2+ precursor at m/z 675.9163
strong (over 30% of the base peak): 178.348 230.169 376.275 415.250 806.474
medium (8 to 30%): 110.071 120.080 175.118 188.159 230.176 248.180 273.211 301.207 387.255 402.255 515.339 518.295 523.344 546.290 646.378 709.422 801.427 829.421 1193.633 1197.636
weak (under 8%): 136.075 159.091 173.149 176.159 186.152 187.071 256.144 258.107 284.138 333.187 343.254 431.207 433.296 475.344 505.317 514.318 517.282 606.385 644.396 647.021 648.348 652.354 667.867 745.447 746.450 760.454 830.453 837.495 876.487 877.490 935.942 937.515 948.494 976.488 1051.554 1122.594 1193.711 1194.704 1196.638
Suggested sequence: (tmt)-ATIMVMVK(tmt) (confidence 99%)
Molecular formula: C55[13C]8H113N11[15N]2O14S2
Explained intensity: 32%
Species: Mus musculus
Neutral mass: 1349.818 Da
Stretches of unproven order: none
Marked peaks:
376.275 y1
475.344 y2
606.385 y3
301.207 b1
402.255 b2
515.339 b3
646.378 b4
745.447 b5
876.487 b6
273.211 a1
230.169 tag ion

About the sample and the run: The study's record names Homo sapiens and Mus musculus. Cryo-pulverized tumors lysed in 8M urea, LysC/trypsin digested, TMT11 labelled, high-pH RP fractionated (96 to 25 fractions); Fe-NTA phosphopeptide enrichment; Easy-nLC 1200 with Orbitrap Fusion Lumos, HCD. Sample conditions: material: patient-derived xenograft tumor; clinical group: ER-positive breast cancer; fraction: 05. The peptides come from proteins digested with trypsin. Fragmented by HCD.